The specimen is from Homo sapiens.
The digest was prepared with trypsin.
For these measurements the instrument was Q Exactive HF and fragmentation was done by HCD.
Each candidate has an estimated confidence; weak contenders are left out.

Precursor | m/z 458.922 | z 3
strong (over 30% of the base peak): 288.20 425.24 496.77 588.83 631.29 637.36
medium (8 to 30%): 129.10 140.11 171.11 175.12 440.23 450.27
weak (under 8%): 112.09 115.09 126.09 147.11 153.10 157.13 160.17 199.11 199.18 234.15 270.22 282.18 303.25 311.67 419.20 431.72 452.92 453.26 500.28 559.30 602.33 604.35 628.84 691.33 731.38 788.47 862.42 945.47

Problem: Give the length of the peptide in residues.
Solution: It contains 10 residues.

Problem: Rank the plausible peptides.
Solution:
1. TPK[Propionyl]IQEQYRR, 0.90

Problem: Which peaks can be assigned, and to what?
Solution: Imm-R-17 (112.09) | a2 (171.11) | y1 (175.12) | b2 (199.11) | internal PK[Propionyl] (282.18) | y4^2+ (311.67) | y9^3+ (425.24) | y6-17^2+ (431.72) | y6^2+ (440.23) | precursor-18^3+ (452.92) | y7^2+ (496.77) | y8^2+ (588.83) | y9-17^2+ (628.84) | y9^2+ (637.36) | y6-17 (862.42)